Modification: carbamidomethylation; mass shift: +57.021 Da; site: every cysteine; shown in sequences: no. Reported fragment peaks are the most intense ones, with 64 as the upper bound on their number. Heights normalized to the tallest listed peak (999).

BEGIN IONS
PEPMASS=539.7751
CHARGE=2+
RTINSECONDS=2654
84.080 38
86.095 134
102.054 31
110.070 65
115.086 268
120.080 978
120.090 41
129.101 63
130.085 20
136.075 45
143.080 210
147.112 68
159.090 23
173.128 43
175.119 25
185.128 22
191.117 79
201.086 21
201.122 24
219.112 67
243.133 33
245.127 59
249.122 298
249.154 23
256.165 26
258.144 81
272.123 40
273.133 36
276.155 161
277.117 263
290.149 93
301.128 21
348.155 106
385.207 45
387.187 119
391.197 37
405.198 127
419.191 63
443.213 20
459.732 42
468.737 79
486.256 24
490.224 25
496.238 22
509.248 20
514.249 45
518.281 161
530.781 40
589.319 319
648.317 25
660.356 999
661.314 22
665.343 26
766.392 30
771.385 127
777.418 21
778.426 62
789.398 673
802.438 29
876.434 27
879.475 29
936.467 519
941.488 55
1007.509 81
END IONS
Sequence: AAFEAALEEK
Reliability: 99%
Next best: n/a
Molecular formula: C48H75N11O17
Backbone bonds with an ion: 9 of 9
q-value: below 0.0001
Taxon: Toxoplasma gondii
Measured neutral mass: 1077.536 Da
Peak annotations: [(147.112, "y1 +K"), (276.155, "y2 +E"), (405.198, "y3 +E"), (518.281, "y4 +L"), (589.319, "y5 +A"), (660.356, "y6 +A"), (789.398, "y7 +E"), (936.467, "y8 +F"), (468.737, "y8 2+"), (1007.509, "y9 +A"), (143.080, "b2 +AA"), (290.149, "b3 +F"), (419.191, "b4 +E"), (490.224, "b5 +A"), (129.101, "y1-H2O"), (130.085, "y1-NH3"), (258.144, "y2-H2O"), (387.187, "y3-H2O"), (771.385, "y7-H2O"), (459.732, "y8-H2O 2+"), (115.086, "a2"), (391.197, "a4"), (185.128, "AL internal"), (191.117, "AF-CO internal"), (201.086, "EA internal"), (219.112, "AF internal"), (243.133, "LE internal"), (249.122, "FE-CO internal"), (256.165, "AAL internal"), (272.123, "EAA internal"), (277.117, "FE internal"), (348.155, "AFE internal"), (385.207, "EAAL internal"), (443.213, "ALEE internal"), (84.080, "immonium K-NH3"), (86.095, "immonium L/I"), (102.054, "immonium E"), (120.080, "immonium F")]

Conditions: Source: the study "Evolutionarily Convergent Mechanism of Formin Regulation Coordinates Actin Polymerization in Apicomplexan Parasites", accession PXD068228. organism=Toxoplasma gondii ME49. Sample details: strain: ME49; extract: in-gel tryptic digest. Proteins were proteolysed with trypsin. Instrument: Orbitrap Eclipse.